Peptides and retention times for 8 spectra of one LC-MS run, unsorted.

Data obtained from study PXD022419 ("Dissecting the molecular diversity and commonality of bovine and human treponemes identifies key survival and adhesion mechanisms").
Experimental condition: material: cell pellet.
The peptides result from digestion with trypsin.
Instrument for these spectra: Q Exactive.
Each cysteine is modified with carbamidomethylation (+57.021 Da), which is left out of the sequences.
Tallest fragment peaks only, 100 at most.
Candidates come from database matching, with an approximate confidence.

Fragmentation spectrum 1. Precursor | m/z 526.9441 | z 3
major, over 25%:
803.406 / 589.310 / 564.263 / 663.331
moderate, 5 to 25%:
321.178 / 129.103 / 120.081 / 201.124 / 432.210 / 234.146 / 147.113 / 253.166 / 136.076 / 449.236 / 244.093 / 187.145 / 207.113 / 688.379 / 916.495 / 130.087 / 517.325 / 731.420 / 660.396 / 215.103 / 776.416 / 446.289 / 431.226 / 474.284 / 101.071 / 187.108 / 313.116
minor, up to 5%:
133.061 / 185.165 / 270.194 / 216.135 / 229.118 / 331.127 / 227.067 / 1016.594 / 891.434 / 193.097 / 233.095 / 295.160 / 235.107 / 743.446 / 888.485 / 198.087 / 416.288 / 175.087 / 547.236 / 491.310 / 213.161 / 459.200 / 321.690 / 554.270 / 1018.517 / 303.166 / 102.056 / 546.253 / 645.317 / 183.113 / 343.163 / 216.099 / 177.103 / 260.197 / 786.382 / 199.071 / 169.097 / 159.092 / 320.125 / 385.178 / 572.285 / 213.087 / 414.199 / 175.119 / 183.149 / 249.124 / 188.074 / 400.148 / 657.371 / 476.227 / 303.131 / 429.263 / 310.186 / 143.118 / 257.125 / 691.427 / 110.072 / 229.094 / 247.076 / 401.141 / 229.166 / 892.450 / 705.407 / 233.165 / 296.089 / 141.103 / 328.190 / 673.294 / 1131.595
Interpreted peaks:
- y1, 147.11
- y2, 234.15
- y3, 321.18
- y4, 449.24
- y5, 564.26
- y6, 663.33
- y7, 776.42
- b2, 270.19
- b4, 474.28
- b5, 589.31
- b5^2+, 295.16
- b6, 688.38
- b7, 803.41
- b8, 916.50
- y1-H2O, 129.10
- y1-NH3, 130.09
- y2-H2O, 216.14
- y3-H2O, 303.17
- y4-H2O, 431.23
- y4-NH3, 432.21
- y5-H2O, 546.25
- y5-NH3, 547.24
- y6-H2O, 645.32
- b2-NH3, 253.17
- b3-NH3, 310.19
- b5-NH3, 572.29
- b7-NH3, 786.38
- a4, 446.29
- internal-LV-CO, 185.17
- internal-DV-CO, 187.11
- internal-QS-H2O, 198.09
- internal-DL-CO, 201.12
- internal-LV, 213.16
- internal-DV, 215.10
- internal-QS, 216.10
- internal-DL, 229.12
- internal-DQ, 244.09
- internal-QSS, 303.13
- internal-DQS-H2O, 313.12
- internal-GFD, 320.13
- internal-VDL, 328.19
- internal-DQS, 331.13
- internal-VDQ, 343.16
- internal-RGFD, 476.23
- immonium Q, 101.07
- immonium F, 120.08
Best candidate: LRGFDVDLVDQSSK [99%]
Retention time: 48.4 min

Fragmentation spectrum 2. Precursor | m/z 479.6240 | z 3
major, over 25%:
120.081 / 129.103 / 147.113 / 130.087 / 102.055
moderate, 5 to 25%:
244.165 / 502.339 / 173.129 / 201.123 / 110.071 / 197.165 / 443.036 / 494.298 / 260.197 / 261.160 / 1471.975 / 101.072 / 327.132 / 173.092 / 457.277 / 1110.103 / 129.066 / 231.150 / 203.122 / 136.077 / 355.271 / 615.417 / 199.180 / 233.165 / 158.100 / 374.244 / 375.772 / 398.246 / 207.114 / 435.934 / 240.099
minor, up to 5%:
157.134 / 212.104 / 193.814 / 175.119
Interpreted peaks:
- y1, 147.11
- y2, 260.20
- y4, 494.30
- b3, 355.27
- b4, 502.34
- y1-H2O, 129.10
- y1-NH3, 130.09
- internal-LLF, 374.24
- immonium Q, 101.07
- immonium E, 102.06
- immonium F, 120.08
Best candidate: KLLFLAEQSFIK [99%]
Retention time: 60.0 min

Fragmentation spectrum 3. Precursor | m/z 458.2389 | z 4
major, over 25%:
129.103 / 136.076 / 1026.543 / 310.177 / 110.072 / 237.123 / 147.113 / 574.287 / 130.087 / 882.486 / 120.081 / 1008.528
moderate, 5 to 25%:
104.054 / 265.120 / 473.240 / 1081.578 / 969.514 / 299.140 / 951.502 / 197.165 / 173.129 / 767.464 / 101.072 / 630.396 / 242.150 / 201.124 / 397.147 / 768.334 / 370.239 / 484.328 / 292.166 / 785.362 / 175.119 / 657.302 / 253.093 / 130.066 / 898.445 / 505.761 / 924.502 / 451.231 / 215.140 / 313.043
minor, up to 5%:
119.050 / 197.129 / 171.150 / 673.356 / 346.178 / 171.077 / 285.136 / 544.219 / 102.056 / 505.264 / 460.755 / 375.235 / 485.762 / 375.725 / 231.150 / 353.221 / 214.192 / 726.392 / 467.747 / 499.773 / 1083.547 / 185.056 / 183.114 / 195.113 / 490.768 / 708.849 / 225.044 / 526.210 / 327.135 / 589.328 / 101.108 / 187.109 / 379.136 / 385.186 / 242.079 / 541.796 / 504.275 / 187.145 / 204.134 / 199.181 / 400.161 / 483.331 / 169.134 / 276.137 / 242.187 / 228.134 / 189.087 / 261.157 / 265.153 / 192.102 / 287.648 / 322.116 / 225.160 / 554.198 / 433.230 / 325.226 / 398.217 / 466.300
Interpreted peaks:
- y1, 147.11
- y2, 310.18
- y3, 473.24
- y3^2+, 237.12
- y4, 574.29
- y4^2+, 287.65
- y5, 673.36
- b2, 242.19
- b4, 483.33
- b5, 630.40
- b6, 767.46
- b7, 882.49
- b8, 969.51
- b9, 1026.54
- y1-H2O, 129.10
- y1-NH3, 130.09
- y2-H2O, 292.17
- b2-NH3, 225.16
- b3-NH3, 353.22
- b4-NH3, 466.30
- b7-NH3^2+, 433.23
- b8-H2O, 951.50
- b9-H2O, 1008.53
- b9-NH3^2+, 505.26
- a1, 101.11
- a2, 214.19
- internal-VT-CO, 173.13
- internal-VT-H2O, 183.11
- internal-VT, 201.12
- internal-IQ, 242.15
- internal-HD, 253.09
- internal-TY, 265.12
- internal-FH, 285.14
- internal-YY-CO, 299.14
- internal-YY, 327.14
- internal-HDSG, 397.15
- internal-LFH, 398.22
- internal-FHD, 400.16
- immonium Q, 101.07
- immonium M, 104.05
- immonium H, 110.07
- immonium F, 120.08
- immonium Y, 136.08
Best candidate: KIQLFHDSGMVTYYK [99%]
Retention time: 47.0 min

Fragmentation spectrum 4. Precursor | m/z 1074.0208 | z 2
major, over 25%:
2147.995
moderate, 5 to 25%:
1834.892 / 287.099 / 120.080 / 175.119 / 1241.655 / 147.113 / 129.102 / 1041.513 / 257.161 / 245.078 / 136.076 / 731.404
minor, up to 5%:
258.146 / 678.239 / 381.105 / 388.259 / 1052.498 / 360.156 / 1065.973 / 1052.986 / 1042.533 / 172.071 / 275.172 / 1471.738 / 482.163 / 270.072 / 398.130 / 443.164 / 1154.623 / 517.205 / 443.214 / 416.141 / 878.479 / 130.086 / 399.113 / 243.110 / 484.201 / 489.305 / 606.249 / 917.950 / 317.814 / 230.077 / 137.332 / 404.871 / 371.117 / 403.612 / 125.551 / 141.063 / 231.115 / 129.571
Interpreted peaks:
- y1, 147.11
- y2, 275.17
- y3, 388.26
- y4, 489.31
- y6, 731.40
- y7, 878.48
- y9, 1154.62
- y10, 1241.66
- b2, 172.07
- b3, 287.10
- b4, 416.14
- y1-H2O, 129.10
- y1-NH3, 130.09
- y2-H2O, 257.16
- y2-NH3, 258.15
- b3-NH3, 270.07
- b4-H2O, 398.13
- b4-NH3, 399.11
- immonium F, 120.08
- immonium Y, 136.08
Best candidate: GNDEFTELSIYFNQTIQK [99%]
Retention time: 74.0 min

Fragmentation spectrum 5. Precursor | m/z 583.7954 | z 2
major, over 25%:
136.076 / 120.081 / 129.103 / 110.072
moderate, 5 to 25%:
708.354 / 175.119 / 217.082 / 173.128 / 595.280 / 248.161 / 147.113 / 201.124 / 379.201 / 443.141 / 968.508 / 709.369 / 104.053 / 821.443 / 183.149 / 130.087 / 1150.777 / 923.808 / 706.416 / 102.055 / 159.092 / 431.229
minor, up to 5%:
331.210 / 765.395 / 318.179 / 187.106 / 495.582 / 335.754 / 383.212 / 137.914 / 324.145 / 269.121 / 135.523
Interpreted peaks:
- y1, 147.11
- y2, 248.16
- y3, 379.20
- y5, 595.28
- y6, 708.35
- y7, 821.44
- y1-H2O, 129.10
- y1-NH3, 130.09
- internal-LS-CO, 173.13
- internal-LS, 201.12
- internal-SE, 217.08
- immonium E, 102.06
- immonium M, 104.05
- immonium Y, 136.08
Best candidate: (pyro)-QAYILSEMTK [99%]
Retention time: 67.7 min

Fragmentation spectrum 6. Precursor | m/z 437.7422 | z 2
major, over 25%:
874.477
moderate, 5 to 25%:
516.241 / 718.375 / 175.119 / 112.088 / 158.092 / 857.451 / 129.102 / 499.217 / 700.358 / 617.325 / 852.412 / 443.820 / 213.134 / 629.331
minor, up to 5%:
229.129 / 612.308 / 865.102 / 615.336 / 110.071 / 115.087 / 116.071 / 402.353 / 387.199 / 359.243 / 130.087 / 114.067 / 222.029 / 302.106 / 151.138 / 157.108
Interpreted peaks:
- y1, 175.12
- y3, 359.24
- y5, 617.33
- y6, 718.38
- b3, 387.20
- b4, 516.24
- b5, 629.33
- b6, 700.36
- y1-H2O, 157.11
- y1-NH3, 158.09
- y2-NH3, 229.13
- b4-NH3, 499.22
- p, 874.48
- immonium R-NH3, 112.09
Best candidate: RTEEIAR [99%]
Retention time: 14.2 min

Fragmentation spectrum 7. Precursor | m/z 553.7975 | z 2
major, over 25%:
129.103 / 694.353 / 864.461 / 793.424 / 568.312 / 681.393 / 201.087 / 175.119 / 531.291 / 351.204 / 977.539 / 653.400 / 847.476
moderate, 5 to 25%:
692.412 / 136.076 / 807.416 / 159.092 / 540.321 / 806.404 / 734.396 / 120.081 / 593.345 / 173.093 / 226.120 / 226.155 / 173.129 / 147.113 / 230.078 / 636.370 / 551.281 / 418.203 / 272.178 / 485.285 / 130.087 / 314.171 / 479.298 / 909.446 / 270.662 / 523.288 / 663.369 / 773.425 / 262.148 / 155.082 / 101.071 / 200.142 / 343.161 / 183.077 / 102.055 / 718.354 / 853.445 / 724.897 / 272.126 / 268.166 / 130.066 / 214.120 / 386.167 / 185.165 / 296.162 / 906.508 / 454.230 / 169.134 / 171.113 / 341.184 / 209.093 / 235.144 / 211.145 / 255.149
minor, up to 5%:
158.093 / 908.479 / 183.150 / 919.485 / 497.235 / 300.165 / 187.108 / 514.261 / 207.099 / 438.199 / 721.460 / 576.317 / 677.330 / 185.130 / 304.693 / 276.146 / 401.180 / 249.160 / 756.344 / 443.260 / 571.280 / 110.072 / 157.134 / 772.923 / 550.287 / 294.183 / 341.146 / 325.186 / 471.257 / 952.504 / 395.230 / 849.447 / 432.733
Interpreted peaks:
- y1, 175.12
- y3, 418.20
- y4, 531.29
- y5, 694.35
- y6, 793.42
- y7, 906.51
- y8, 977.54
- b2, 201.09
- b3, 314.17
- y1-NH3, 158.09
- y3-NH3, 401.18
- y4-NH3, 514.26
- y5-NH3, 677.33
- b2-H2O, 183.08
- b3-H2O, 296.16
- b4-H2O, 395.23
- a1, 102.06
- a2, 173.09
- immonium Q, 101.07
- immonium Y, 136.08
Best candidate: EAIVYLQDR [99%]
Retention time: 42.1 min

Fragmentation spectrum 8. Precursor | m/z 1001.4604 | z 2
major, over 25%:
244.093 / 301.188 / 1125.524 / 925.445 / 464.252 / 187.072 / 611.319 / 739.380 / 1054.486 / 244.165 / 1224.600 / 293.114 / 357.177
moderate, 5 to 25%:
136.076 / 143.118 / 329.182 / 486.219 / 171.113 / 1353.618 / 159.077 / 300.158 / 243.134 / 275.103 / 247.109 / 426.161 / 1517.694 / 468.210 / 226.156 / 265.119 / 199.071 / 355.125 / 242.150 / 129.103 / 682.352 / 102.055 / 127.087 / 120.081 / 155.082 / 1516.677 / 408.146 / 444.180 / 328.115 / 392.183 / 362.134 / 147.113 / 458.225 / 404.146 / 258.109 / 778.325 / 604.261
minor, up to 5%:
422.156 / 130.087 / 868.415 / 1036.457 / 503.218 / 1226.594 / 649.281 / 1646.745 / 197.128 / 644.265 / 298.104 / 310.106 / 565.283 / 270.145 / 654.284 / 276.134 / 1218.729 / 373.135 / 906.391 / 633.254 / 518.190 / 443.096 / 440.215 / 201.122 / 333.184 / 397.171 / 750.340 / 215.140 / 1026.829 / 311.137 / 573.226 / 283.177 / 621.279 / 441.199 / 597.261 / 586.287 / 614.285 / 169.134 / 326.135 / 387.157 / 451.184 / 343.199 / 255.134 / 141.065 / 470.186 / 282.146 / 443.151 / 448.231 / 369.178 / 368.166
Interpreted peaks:
- y1, 147.11
- y2, 244.17
- y3, 301.19
- y4, 464.25
- y5, 611.32
- y6, 682.35
- y7, 739.38
- y8, 868.42
- y9, 925.45
- y10, 1054.49
- y11, 1125.52
- y12, 1224.60
- y13, 1353.62
- y14, 1516.68
- b2, 187.07
- b3, 244.09
- b4, 357.18
- b5, 486.22
- b6, 649.28
- b7, 778.33
- y1-H2O, 129.10
- y1-NH3, 130.09
- y2-H2O, 226.16
- y3-H2O, 283.18
- y10-H2O, 1036.46
- y14-NH3^2+, 750.34
- b5-H2O, 468.21
- a2, 159.08
- a4, 329.18
- a5, 458.23
- internal-GP-CO, 127.09
- internal-GL-CO, 143.12
- internal-GP, 155.08
- internal-GL, 171.11
- internal-LE-CO, 215.14
- internal-AGL, 242.15
- internal-LE, 243.13
- internal-AEG, 258.11
- internal-EY-CO, 265.12
- internal-EY-H2O, 275.10
- internal-GAF, 276.13
- internal-GLE-H2O, 282.15
- internal-EY, 293.11
- internal-GLE, 300.16
- internal-FY, 311.14
- internal-EGEG, 373.14
- internal-YEV, 392.18
- internal-EYE-H2O, 404.15
- internal-EYE, 422.16
- immonium E, 102.06
- immonium F, 120.08
- immonium Y, 136.08
Best candidate: DAGLEYEVAEGEGAFYGPK [99%]
Retention time: 63.1 min